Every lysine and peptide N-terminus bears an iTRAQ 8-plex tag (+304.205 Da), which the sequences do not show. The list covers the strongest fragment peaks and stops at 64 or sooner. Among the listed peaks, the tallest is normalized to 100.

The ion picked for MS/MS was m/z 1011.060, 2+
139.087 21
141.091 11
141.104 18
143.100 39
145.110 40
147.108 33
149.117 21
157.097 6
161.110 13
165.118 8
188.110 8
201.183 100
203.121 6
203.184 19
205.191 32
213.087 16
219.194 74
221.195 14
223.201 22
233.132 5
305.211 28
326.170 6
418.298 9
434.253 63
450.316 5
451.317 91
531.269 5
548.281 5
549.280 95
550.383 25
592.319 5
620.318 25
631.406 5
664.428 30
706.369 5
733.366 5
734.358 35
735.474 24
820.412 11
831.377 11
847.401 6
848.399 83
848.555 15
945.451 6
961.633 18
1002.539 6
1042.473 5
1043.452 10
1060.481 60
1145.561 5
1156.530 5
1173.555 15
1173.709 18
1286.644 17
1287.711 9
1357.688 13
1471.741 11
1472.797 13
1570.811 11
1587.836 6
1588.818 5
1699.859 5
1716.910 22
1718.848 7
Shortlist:
1) EDANNPDILANVK (99%)
PTMs: only the fixed ones
Elemental formula: C73[13C]14H145N23[15N]2O29
Cleavages seen: 12 of 12
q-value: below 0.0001
Organism: Acanthochromis polyacanthus
Order not shown by the fragments: none
Explained peaks:
| m/z | ion |
|---|---|
| 451.32 | y1 |
| 550.38 | y2 |
| 664.43 | y3 |
| 735.47 | y4 |
| 848.56 | y5 |
| 961.63 | y6 |
| 1173.71 | y8 |
| 1587.84 | y12 |
| 434.25 | b1 |
| 549.28 | b2 |
| 620.32 | b3 |
| 734.36 | b4 |
| 848.40 | b5 |
| 945.45 | b6 |
| 1060.48 | b7 |
| 1173.56 | b8 |
| 1286.64 | b9 |
| 1357.69 | b10 |
| 1471.74 | b11 |
| 1570.81 | b12 |
| 531.27 | b2-H2O |
| 831.38 | b5-NH3 |
| 1042.47 | b7-H2O |
| 1043.45 | b7-NH3 |
| 1156.53 | b8-NH3 |
| 592.32 | a3 |
| 706.37 | a4 |
| 820.41 | a5 |
| 1002.54 | precursor-NH3^2+ |
| 213.09 | PD internal |
| 326.17 | PDI internal |
| 305.21 | tag ion |

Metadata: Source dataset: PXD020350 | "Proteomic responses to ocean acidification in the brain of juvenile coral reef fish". The sample was sourced from Acanthochromis polyacanthus. Recorded for this sample: material: whole brain; time: juvenile, 5 weeks old; extract: protein, tryptic peptides, SCX fractionated; mixed channels: control and elevated CO2 (short-term, long-term, inter-generational) for sensitive and tolerant parental phenotypes. The enzyme used for digestion was trypsin. Instrument of acquisition: Q Exactive HF.